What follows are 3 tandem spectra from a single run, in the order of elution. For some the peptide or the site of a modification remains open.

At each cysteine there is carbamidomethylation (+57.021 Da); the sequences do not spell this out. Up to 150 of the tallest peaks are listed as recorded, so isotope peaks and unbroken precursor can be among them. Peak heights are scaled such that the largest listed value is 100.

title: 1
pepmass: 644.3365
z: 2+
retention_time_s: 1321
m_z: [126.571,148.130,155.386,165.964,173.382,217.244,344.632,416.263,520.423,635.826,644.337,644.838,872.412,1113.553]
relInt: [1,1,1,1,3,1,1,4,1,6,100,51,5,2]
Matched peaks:
416.26,y4
872.41,b8
1113.55,b11
635.83,p-NH3++
644.34,p++
644.84,p++ isotope
Sequence: RSSLSPEDVAAR - 60%

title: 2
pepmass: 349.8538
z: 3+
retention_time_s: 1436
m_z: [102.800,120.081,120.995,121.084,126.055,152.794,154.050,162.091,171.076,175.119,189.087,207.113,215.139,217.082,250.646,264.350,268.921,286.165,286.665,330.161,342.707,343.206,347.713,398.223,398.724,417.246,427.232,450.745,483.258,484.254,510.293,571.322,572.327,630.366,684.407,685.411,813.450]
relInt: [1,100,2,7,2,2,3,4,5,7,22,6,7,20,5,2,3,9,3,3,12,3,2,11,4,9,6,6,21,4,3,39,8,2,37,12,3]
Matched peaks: none made
Sequence: none found

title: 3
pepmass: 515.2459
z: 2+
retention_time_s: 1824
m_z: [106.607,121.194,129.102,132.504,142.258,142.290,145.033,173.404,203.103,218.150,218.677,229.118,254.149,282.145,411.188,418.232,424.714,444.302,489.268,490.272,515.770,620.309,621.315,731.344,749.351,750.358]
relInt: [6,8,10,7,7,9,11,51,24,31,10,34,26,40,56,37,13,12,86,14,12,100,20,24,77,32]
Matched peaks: none made
Sequence: none found

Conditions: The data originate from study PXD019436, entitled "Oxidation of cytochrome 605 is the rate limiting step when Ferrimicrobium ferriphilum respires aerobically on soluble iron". The sample derives from Ferrimicrobium acidiphilum DSM 19497. The peptides result from digestion with trypsin. Note that the data were acquired on Orbitrap Fusion with HCD fragmentation.